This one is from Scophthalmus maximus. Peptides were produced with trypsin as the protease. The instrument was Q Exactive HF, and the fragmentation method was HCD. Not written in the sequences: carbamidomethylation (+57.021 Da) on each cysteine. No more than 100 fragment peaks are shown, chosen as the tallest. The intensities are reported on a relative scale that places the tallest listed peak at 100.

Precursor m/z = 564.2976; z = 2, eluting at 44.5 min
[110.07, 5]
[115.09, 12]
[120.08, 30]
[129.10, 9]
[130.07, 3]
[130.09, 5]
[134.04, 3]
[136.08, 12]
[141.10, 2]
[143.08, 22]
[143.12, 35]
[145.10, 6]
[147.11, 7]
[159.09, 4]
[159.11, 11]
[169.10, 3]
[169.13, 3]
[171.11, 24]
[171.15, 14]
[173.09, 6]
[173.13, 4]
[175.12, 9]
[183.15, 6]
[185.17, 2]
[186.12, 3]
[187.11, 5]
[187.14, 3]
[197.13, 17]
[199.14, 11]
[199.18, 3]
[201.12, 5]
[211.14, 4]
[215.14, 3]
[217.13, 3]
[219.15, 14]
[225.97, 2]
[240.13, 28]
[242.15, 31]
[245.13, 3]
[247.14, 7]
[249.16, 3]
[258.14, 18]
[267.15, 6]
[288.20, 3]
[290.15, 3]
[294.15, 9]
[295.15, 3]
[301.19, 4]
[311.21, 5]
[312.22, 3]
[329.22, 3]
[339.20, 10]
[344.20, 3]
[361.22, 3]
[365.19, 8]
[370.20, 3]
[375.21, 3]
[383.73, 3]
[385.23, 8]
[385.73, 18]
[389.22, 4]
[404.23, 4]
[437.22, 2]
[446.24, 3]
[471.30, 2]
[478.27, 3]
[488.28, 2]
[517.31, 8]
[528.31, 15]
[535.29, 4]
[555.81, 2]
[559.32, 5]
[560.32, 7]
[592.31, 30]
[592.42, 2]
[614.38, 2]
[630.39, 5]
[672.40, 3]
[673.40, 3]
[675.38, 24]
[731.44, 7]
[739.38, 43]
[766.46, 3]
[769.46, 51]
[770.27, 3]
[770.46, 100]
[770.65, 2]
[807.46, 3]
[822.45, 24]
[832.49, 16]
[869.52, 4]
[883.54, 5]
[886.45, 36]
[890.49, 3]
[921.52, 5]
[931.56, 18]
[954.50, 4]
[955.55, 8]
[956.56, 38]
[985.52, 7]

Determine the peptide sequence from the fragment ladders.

Precursor m/z 564.2976 at 2+ works out to 1126.581 Da neutral mass.

y ions: C-terminus first, starting mass water plus a proton (19.018):
y1 147.11: +128.09 = K
y2 294.15: +147.04 = M(+15.99)
y3 365.19: +71.04 = A
y4 478.27: +113.08 = L/I
y5 535.29: +57.02 = G
y6 592.31: +57.02 = G
y7 739.38: +147.07 = F
y8 886.45: +147.07 = F
y9 985.52: +99.07 = V
The gap from the last y ion to the whole peptide (MH+) is 142.07, which corresponds to a mass that would fit A + A

b series, read from the N-terminus, beginning at a proton (1.007):
b2 143.08: +142.07 = a mass that would fit A + A
b3 242.15: +99.07 = V
b4 389.22: +147.07 = F

Partial sequence: [142.07 Da]VFFGGLAM(ox)K. Leu and Ile weigh the same, so both are written L.

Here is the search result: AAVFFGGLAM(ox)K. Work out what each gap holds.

142.07 = AA (calculated 142.074)
Its calculated mass is 1126.585 Da, and the precursor gives 1126.581.

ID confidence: 99%
Explained peaks:
147.11 → y1
294.15 → y2
365.19 → y3
478.27 → y4
535.29 → y5
592.31 → y6
739.38 → y7
370.20 → y7^2
886.45 → y8
985.52 → y9
143.08 → b2
242.15 → b3
389.22 → b4
129.10 → y1-18
130.09 → y1-17
301.19 → y3-64
471.30 → y5-64
528.31 → y6-64
675.38 → y7-64
822.45 → y8-64
921.52 → y9-64
115.09 → a2
361.22 → a4
375.21 → int FGGL
120.08 → immonium F
Likely co-fragmented peptide: AVSVPLALAER, 2+, precursor 563.34. Ions: b2 171.11, y1 175.12, b3 258.14, y4 488.28, y5 559.32, y6 672.40, y7 769.46, y9 955.55